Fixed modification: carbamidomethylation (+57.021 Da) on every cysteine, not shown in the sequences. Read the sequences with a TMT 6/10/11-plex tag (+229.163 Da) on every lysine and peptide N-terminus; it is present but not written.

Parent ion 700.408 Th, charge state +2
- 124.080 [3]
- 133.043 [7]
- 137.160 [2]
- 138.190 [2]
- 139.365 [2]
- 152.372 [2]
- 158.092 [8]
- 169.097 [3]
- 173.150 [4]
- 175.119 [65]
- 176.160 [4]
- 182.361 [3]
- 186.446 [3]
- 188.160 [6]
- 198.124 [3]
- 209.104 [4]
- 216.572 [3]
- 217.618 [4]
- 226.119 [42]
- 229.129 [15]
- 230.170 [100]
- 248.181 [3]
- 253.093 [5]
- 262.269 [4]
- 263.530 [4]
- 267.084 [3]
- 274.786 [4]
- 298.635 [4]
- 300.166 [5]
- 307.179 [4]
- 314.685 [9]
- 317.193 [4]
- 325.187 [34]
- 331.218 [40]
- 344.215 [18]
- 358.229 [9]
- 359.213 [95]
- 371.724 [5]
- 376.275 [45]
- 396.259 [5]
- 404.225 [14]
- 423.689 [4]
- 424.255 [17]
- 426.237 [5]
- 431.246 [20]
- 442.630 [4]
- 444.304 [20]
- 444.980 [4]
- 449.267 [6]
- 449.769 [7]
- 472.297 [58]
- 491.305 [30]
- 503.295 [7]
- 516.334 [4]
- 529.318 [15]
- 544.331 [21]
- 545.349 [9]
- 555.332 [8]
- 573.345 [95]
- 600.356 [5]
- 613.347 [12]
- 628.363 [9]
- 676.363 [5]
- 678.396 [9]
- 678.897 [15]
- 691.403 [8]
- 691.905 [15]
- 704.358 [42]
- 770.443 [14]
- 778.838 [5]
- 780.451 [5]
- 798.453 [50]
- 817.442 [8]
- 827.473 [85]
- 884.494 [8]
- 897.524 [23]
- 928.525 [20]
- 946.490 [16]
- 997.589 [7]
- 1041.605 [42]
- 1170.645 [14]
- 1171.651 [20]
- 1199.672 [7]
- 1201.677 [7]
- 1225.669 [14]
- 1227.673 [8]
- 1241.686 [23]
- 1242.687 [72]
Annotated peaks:
175.119  y(1)+ +R
317.193  y(3)+ +AA
404.225  y(4)+ +S
503.295  y(5)+ +V
827.473  y(8)+ +PQV
928.525  y(9)+ +T
1041.605  y(10)+ +L
359.213  b(1)+ +E
472.297  b(2)+ +L
573.345  b(3)+ +T
798.453  b(5)+ +PQ
897.524  b(6)+ +V
158.092  y(1)-NH3+
229.129  y(2)-NH3+
300.166  y(3)-NH3+
555.332  b(3)-H2O+
780.451  b(5)-H2O+
331.218  a(1)+
444.304  a(2)+
545.349  a(3)+
691.403  precursor-H2O++
198.124  internal-PQ-CO
226.119  internal-PQ
325.187  internal-PQV
424.255  internal-PQVV
426.237  internal-TPQV
230.170  tag ion
Possible peptides:
1. ELTPQVVSAAR (confidence 0.99)
Mods: only the fixed ones
Chemical formula: C58[13C]4H107N16[15N]O19
Share of listed intensity explained: 58%
Cleavages seen: 8 of 10
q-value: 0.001
Protein match: Vinculin (VCL, P18206)
Residues: 670-680

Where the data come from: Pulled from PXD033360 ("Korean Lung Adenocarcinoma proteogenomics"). Biological source: Homo sapiens. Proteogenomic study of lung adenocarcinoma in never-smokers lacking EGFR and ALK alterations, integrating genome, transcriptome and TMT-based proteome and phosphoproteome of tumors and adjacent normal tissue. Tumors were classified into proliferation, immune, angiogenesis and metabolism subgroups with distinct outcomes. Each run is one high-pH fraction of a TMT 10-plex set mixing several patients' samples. Experimental condition: material: lung tissue; clinical group: never-smoker lung adenocarcinoma without EGFR or ALK alteration; extract: tryptic peptides, high-pH reversed-phase fraction, global proteome; fraction: 13. Protease: trypsin. Spectra from Q Exactive, fragmentation method HCD.